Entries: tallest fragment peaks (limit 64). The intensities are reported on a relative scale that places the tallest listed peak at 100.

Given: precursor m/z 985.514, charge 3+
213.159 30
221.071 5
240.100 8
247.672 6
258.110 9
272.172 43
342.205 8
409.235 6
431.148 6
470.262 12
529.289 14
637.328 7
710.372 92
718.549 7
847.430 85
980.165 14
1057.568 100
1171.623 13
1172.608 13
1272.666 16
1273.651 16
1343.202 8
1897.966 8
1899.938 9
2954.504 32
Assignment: VIEQYKEHLEINSVTNPIHGPFHPR
Confidence in the match: high, 90%
Chemical formula: C134H204N38O38 | Bonds covered: 10 of 24 | Protein match: Large ribosomal subunit protein uL13 (rpl13p, A0A060HEZ5) | Location: 56-80
Fragment assignments:
1057.568: y9
710.372: y6
847.430: y7
272.172: y2
213.159: b2
1273.651: b22++
1272.666: y11
529.289: y9++
1171.623: y10
470.262: b4
258.110: int. EQ
1897.966: b16
240.100: int. EQ-H2O
342.205: b3
409.235: y3

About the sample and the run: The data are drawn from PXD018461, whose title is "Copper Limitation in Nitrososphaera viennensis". The sample was obtained from Nitrososphaera viennensis EN76. Conditions of this sample: strain: EN76; material: cells; treatment: copper limitation (TETA chelator); time: 13 days; extract: TRIzol protein extract. Proteins were proteolysed with trypsin. The instrument used was Q Exactive Plus. These are deconvoluted peaks, so an ion of higher charge, the precursor included, can appear at its 1+ m/z.